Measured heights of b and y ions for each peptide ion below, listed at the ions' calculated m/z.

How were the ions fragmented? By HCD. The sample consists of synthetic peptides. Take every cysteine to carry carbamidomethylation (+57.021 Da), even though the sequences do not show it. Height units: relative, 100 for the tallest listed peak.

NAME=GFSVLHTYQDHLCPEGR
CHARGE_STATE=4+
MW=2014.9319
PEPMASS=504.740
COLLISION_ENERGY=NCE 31
> 175.12 (9) [y_1]
> 205.10 (33) [b_2]
> 229.62 (6) [y_4^2]
> 232.14 (42) [y_2]
> 292.13 (8) [b_3]
> 309.64 (2) [y_5^2]
> 361.18 (5) [y_3]
> 366.18 (2) [y_6^2]
> 434.71 (23) [y_7^2]
> 458.24 (90) [y_4]
> 492.22 (7) [y_8^2]
> 504.89 (60) [y_12^3]
> 542.59 (32) [y_13^3]
> 556.25 (12) [y_9^2]
> 575.61 (14) [y_14^3]
> 604.62 (100) [y_15^3]
> 618.27 (95) [y_5]
> 637.78 (27) [y_10^2]
> 688.31 (89) [y_11^2]
> 731.35 (50) [y_6]
> 756.84 (63) [y_12^2]
> 813.38 (29) [y_13^2]
> 868.41 (17) [y_7]
> 983.44 (11) [y_8]
> 1111.49 (5) [y_9]
> 1274.56 (6) [y_10]
> 1375.61 (5) [y_11]

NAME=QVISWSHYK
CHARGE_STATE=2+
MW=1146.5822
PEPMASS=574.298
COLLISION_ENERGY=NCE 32
> 147.11 (14) [y_1]
> 228.13 (38) [b_2]
> 310.18 (32) [y_2]
> 341.22 (6) [b_3]
> 360.68 (3) [y_5^2]
> 404.19 (19) [y_6^2]
> 428.25 (1) [b_4]
> 447.24 (24) [y_3]
> 460.73 (12) [y_7^2]
> 501.25 (5) [b_8^2]
> 510.27 (1) [y_8^2]
> 534.27 (45) [y_4]
> 720.35 (33) [y_5]
> 807.38 (100) [y_6]
> 920.46 (91) [y_7]
> 1001.48 (3) [b_8]
> 1019.53 (6) [y_8]

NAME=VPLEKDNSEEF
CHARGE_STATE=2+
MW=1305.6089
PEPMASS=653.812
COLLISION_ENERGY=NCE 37
> 166.09 (100) [y_1]
> 197.13 (36) [b_2]
> 295.13 (6) [y_2]
> 310.21 (5) [b_3]
> 439.26 (10) [b_4]
> 511.20 (3) [y_4]
> 567.35 (3) [b_5]
> 604.28 (5) [y_10^2]
> 682.38 (4) [b_6]
> 796.42 (4) [b_7]
> 868.37 (11) [y_7]
> 883.45 (3) [b_8]
> 997.41 (14) [y_8]
> 1012.49 (5) [b_9]
> 1110.49 (12) [y_9]
> 1141.54 (2) [b_10]
> 1207.55 (7) [y_10]

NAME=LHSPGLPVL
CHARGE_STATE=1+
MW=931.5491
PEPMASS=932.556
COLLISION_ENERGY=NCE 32
> 251.15 (66) [b_2]
> 328.22 (100) [y_3]
> 338.18 (58) [b_3]
> 441.31 (10) [y_4]
> 492.26 (18) [b_5]
> 595.38 (53) [y_6]
> 605.34 (41) [b_6]
> 682.41 (14) [y_7]
> 801.46 (10) [b_8]
> 819.47 (7) [y_8]

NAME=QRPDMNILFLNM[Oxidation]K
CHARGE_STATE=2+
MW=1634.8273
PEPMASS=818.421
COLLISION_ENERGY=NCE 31
> 147.11 (26) [y_1]
> 285.17 (22) [b_2]
> 294.15 (39) [y_2]
> 408.19 (52) [y_3]
> 428.21 (30) [b_7^2]
> 484.75 (30) [b_8^2]
> 497.25 (48) [b_4]
> 521.28 (26) [y_4]
> 558.29 (39) [b_9^2]
> 668.34 (22) [y_5]
> 742.33 (30) [b_6]
> 745.37 (9) [b_12^2]
> 781.43 (9) [y_6]
> 855.41 (61) [b_7]
> 968.50 (100) [b_8]
> 1115.57 (83) [b_9]
> 1228.65 (57) [b_10]
> 1342.69 (26) [b_11]
> 1351.67 (9) [y_11]
> 1489.73 (4) [b_12]

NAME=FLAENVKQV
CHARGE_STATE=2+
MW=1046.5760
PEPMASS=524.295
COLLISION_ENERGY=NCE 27
> 118.09 (3) [y_1]
> 246.14 (6) [y_2]
> 261.16 (47) [b_2]
> 332.20 (8) [b_3]
> 374.24 (17) [y_3]
> 394.22 (2) [y_7^2]
> 450.76 (3) [y_8^2]
> 461.24 (3) [b_4]
> 465.76 (2) [b_8^2]
> 473.31 (4) [y_4]
> 575.28 (2) [b_5]
> 587.35 (12) [y_5]
> 674.35 (6) [b_6]
> 716.39 (20) [y_6]
> 787.43 (100) [y_7]
> 802.45 (3) [b_7]
> 900.51 (10) [y_8]
> 930.50 (4) [b_8]

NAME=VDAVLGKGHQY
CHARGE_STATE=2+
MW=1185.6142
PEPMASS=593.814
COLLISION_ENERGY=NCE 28
> 182.08 (3) [y_1]
> 215.10 (29) [b_2]
> 286.14 (86) [b_3]
> 310.14 (14) [y_2]
> 385.21 (33) [b_4]
> 401.71 (11) [y_7^2]
> 439.25 (5) [b_9^2]
> 447.20 (5) [y_3]
> 451.25 (12) [y_8^2]
> 486.77 (42) [y_9^2]
> 498.29 (7) [b_5]
> 503.28 (40) [b_10^2]
> 504.22 (14) [y_4]
> 544.28 (26) [y_10^2]
> 632.32 (8) [y_5]
> 683.41 (3) [b_7]
> 689.34 (77) [y_6]
> 740.43 (3) [b_8]
> 802.42 (100) [y_7]
> 877.49 (30) [b_9]
> 901.49 (18) [y_8]
> 972.53 (18) [y_9]
> 1087.55 (10) [y_10]

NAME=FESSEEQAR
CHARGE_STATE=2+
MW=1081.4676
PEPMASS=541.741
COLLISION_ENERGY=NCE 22
> 175.12 (2) [y_1]
> 246.16 (3) [y_2]
> 277.12 (64) [b_2]
> 364.15 (8) [b_3]
> 374.21 (3) [y_3]
> 403.69 (4) [y_7^2]
> 451.18 (1) [b_4]
> 468.21 (2) [y_8^2]
> 503.26 (9) [y_4]
> 580.22 (2) [b_5]
> 632.30 (7) [y_5]
> 719.33 (13) [y_6]
> 806.36 (100) [y_7]
> 935.41 (7) [y_8]

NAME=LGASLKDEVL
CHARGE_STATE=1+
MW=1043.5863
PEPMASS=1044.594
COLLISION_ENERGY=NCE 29
> 171.11 (2) [b_2]
> 242.15 (4) [b_3]
> 329.18 (24) [b_4]
> 442.27 (24) [b_5]
> 570.36 (24) [b_6]
> 603.33 (37) [y_5]
> 685.39 (40) [b_7]
> 716.42 (10) [y_6]
> 803.45 (7) [y_7]
> 814.43 (76) [b_8]
> 874.49 (4) [y_8]
> 913.50 (100) [b_9]
> 931.51 (6) [y_9]

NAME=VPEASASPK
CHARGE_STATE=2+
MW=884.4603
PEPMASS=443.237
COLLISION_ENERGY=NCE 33
> 147.11 (9) [y_1]
> 197.13 (5) [b_2]
> 244.17 (27) [y_2]
> 326.17 (2) [b_3]
> 331.20 (8) [y_3]
> 393.70 (100) [y_8^2]
> 402.23 (2) [y_4]
> 489.27 (9) [y_5]
> 560.30 (40) [y_6]
> 689.35 (44) [y_7]
> 786.40 (23) [y_8]

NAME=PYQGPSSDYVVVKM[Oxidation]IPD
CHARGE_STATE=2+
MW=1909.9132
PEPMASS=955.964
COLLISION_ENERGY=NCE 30
> 231.10 (100) [y_2]
> 261.12 (51) [b_2]
> 344.18 (13) [y_3]
> 389.18 (46) [b_3]
> 446.20 (15) [b_4]
> 619.31 (16) [y_5]
> 630.29 (5) [b_6]
> 718.38 (7) [y_6]
> 784.38 (14) [b_14^2]
> 832.35 (13) [b_8]
> 840.92 (10) [b_15^2]
> 995.41 (11) [b_9]
> 1094.48 (22) [b_10]
> 1193.55 (23) [b_11]
> 1292.62 (30) [b_12]
> 1420.71 (10) [b_13]
> 1522.75 (5) [y_14]

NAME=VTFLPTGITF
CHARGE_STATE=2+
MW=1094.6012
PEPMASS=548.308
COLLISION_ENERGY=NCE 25
> 166.09 (94) [y_1]
> 201.12 (12) [b_2]
> 267.13 (100) [y_2]
> 348.19 (21) [b_3]
> 461.28 (13) [b_4]
> 635.34 (70) [y_6]
> 716.40 (29) [b_7]
> 829.48 (37) [b_8]
> 930.53 (22) [b_9]

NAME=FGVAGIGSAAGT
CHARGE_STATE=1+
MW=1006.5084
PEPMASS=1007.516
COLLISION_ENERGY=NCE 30
> 205.10 (17) [b_2]
> 304.17 (53) [b_3]
> 375.20 (35) [b_4]
> 432.22 (100) [b_5]
> 463.21 (15) [y_6]
> 545.31 (58) [b_6]
> 576.30 (26) [y_7]
> 602.33 (12) [b_7]
> 633.32 (43) [y_8]
> 689.36 (19) [b_8]
> 704.36 (23) [y_9]
> 760.40 (35) [b_9]
> 803.43 (12) [y_10]
> 831.44 (18) [b_10]
> 888.46 (14) [b_11]

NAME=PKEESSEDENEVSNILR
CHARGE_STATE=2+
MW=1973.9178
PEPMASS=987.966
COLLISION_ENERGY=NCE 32
> 175.12 (42) [y_1]
> 226.15 (100) [b_2]
> 288.20 (20) [y_2]
> 355.20 (56) [b_3]
> 401.29 (11) [y_3]
> 484.24 (26) [b_4]
> 515.33 (11) [y_4]
> 571.27 (16) [b_5]
> 602.36 (47) [y_5]
> 658.30 (11) [b_6]
> 701.43 (32) [y_6]
> 787.35 (16) [b_7]
> 830.47 (16) [y_7]
> 902.37 (18) [b_8]
> 939.44 (43) [y_16^2]
> 944.52 (35) [y_8]
> 1031.42 (8) [b_9]
> 1073.56 (49) [y_9]
> 1145.46 (6) [b_10]
> 1188.59 (43) [y_10]
> 1274.50 (6) [b_11]
> 1317.63 (29) [y_11]
> 1373.57 (6) [b_12]
> 1404.66 (42) [y_12]
> 1491.69 (55) [y_13]
> 1620.73 (33) [y_14]
> 1749.78 (48) [y_15]